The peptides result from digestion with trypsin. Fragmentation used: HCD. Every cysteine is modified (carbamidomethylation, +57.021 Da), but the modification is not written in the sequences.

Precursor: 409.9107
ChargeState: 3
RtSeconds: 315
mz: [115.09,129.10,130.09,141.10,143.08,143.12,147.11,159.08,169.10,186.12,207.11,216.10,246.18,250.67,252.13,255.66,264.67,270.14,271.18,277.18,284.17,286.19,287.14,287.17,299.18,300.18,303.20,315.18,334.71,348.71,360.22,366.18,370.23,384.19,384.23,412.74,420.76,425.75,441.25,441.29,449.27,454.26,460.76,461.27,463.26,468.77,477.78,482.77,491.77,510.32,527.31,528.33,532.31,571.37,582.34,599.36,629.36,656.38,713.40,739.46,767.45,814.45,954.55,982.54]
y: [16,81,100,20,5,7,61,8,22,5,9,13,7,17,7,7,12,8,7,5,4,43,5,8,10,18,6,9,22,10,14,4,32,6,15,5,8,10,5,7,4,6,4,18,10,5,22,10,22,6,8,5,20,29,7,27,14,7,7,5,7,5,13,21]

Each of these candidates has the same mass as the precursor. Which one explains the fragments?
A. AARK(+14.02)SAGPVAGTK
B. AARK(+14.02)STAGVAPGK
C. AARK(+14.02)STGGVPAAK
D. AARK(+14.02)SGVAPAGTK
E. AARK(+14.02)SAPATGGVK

E, which is AARK(+14.02)SAPATGGVK. The b and y ions that match come to 11 for A, 10 for B, 10 for C, 6 for D and 21 for E.

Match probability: 85%
Annotated peaks:
ion	m/z
y1-NH3	130.09
y1-H2O	129.10
y1	147.11
a6	571.37
b6	599.36
int(AP)	169.10
b11^2	491.77
b11	982.54
int(AP-CO)	141.10
y6	532.31
y5	461.27
b6^2	300.18
a2	115.09
b8^2	384.23
y4	360.22
y7	629.36
int(TGG)	216.10
a11	954.55
b5^2	264.67
b7^2	348.71
b10^2	463.26
b11-H2O^2	482.77
b9-H2O^2	425.75
b3	299.18
y7^2	315.18
int(SA)	159.08
int(PAT)	270.14
b5-H2O^2	255.66
y2	246.18
b4	441.29
int(PAT-H2O)	252.13
b8	767.45
b6-NH3	582.34
b10-H2O^2	454.26
int(PATGG)	384.19
b5-H2O	510.32
y3	303.20
b5	528.33
int(ATGG)	287.14
b2	143.08